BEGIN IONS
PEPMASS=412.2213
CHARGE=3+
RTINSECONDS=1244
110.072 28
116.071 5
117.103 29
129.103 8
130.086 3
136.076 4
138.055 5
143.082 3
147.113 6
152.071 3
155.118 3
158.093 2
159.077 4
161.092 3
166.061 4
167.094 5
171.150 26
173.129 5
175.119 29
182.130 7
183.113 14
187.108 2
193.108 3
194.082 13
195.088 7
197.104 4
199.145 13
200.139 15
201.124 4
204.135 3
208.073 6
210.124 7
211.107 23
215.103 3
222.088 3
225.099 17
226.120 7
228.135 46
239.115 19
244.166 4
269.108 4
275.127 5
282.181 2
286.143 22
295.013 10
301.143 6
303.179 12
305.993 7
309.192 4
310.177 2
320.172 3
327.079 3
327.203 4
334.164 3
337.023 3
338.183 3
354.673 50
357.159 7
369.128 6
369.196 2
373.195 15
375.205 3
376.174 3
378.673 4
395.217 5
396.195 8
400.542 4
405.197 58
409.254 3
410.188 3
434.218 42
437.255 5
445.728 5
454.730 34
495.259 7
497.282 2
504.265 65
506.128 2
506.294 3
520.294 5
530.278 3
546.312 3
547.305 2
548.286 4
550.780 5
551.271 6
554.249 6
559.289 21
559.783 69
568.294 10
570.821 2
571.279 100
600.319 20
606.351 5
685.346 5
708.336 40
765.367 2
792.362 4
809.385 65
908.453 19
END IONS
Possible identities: {"VQVVTHHMQR": 0.99}
Modifications: none
Monoisotopic mass: 1233.6401 Da
Error: +1.6 ppm
Intensity explained: 74%
Bonds covered: 9 of 9
Protein: Actin-related protein 3B (ACTR3B, Q9P1U1)
Protein's organism: Homo sapiens
Residues the ladder does not order: none
Peak identities:
110.07  immonium H
158.09  y1-NH3+
171.15  internal VV-CO
173.13  internal VT-CO
175.12  y1+
183.11  internal VT-H2O
199.15  internal VV
200.14  a2+
201.12  internal VT
210.12  b2-H2O+
211.11  b2-NH3+
228.14  b2+
239.12  internal TH
269.11  internal HM
275.13  internal HH
286.14  y4++
303.18  y2+
309.19  b3-H2O+
310.18  b3-NH3+
320.17  internal VTH-H2O
327.20  b3+
338.18  internal VTH
354.67  y5++
376.17  internal THH
396.20  y6-H2O++
405.20  y6++
434.22  y3+
437.26  internal VVTH
445.73  y7-H2O++
454.73  y7++
495.26  y8-H2O++
504.27  y8++
554.25  y4-NH3+
559.29  y9-H2O++
559.78  y9-NH3++
568.29  y9++
571.28  y4+
708.34  y5+
792.36  y6-NH3+
809.39  y6+
908.45  y7+

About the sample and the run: The sample is from Homo sapiens. Peptides were fragmented with HCD.